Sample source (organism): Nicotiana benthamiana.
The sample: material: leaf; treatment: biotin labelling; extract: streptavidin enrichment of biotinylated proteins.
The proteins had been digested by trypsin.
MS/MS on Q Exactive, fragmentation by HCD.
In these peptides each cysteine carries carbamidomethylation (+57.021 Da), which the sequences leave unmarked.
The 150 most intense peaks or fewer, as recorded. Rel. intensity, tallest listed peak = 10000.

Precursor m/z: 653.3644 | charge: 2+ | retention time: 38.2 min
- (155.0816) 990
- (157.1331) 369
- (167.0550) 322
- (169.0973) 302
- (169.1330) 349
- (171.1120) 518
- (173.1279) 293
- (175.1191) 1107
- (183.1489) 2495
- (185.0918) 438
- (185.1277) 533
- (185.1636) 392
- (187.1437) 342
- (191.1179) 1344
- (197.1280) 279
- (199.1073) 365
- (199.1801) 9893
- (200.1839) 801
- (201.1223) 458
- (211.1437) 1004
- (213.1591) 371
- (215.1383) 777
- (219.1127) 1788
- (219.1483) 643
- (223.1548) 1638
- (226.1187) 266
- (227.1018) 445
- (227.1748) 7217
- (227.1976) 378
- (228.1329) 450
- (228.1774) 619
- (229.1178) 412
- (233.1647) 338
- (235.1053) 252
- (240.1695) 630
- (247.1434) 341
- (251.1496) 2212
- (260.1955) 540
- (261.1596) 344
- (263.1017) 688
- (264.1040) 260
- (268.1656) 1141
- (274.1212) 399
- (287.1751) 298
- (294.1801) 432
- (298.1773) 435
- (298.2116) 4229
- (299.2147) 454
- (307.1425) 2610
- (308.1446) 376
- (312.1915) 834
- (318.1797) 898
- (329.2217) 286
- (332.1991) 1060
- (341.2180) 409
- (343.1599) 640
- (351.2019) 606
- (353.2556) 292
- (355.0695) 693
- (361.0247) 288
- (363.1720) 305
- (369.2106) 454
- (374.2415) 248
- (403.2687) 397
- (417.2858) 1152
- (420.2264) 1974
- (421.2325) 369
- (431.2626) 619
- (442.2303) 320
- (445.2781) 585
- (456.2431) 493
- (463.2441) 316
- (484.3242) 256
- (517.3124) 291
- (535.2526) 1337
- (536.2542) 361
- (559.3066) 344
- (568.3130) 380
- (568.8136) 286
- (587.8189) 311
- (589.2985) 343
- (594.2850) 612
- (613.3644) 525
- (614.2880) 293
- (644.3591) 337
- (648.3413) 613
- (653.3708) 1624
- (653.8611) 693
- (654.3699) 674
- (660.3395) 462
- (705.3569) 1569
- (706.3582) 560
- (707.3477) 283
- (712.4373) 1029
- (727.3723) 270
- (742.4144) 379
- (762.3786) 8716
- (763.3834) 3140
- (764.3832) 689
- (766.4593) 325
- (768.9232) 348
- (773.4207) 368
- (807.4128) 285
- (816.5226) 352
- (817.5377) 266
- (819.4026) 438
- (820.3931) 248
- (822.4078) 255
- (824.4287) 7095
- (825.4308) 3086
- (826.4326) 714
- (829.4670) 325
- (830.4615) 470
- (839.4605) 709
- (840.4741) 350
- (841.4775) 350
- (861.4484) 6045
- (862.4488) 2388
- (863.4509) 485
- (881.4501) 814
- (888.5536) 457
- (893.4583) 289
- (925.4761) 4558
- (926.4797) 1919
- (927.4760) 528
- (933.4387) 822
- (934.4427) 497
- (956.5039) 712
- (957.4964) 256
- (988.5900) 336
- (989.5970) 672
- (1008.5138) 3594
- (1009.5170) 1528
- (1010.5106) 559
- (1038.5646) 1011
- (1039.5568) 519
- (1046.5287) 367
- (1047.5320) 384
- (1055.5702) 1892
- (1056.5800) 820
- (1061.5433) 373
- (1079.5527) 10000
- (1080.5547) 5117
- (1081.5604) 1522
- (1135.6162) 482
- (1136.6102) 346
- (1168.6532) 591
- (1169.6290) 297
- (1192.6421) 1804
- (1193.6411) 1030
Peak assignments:
- 307.14: y2 +CK
- 420.23: y3 +L
- 535.25: y4 +D
- 648.34: y5 +L
- 705.36: y6 +G
- 762.38: y7 +G
- 861.45: y8 +V
- 1008.51: y9 +F
- 1079.55: y10 +A
- 1192.64: y11 +I
- 227.17: b2 +II
- 298.21: b3 +A
- 445.28: b4 +F
- 1061.54: y10-H2O
- 587.82: y11-H2O++
- 199.18: a2
- 417.29: a4
- 644.36: prec-H2O++
- 157.13: internal-IA-CO
- 171.11: internal-GL
- 185.13: internal-IA
- 191.12: internal-AF-CO
- 201.12: internal-LD-CO
- 219.11: internal-AF
- 219.15: internal-FV-CO
- 228.13: internal-GGL
- 229.12: internal-LD
- 247.14: internal-FV
- 274.12: internal-LC
- 318.18: internal-AFV
- 343.16: internal-GGLD
- 431.26: internal-IAFV
- 200.18: a2 13C
- 228.18: b2 13C
- 299.21: b3 13C
- 308.14: y2 13C
- 421.23: y3 13C
- 536.25: y4 13C
- 706.36: y6 13C
- 763.38: y7 13C
- 764.38: y7 13C2
- 862.45: y8 13C
- 863.45: y8 13C2
- 1009.52: y9 13C
- 1080.55: y10 13C
- 1081.56: y10 13C2
- 1193.64: y11 13C
Leading candidate: IIAFVGGLDLCK
Reliability: very strong
Other contenders: none found
PTMs: only the fixed ones
Monoisotopic mass: 1304.7162 Da
Cleavages seen: 10 of 11
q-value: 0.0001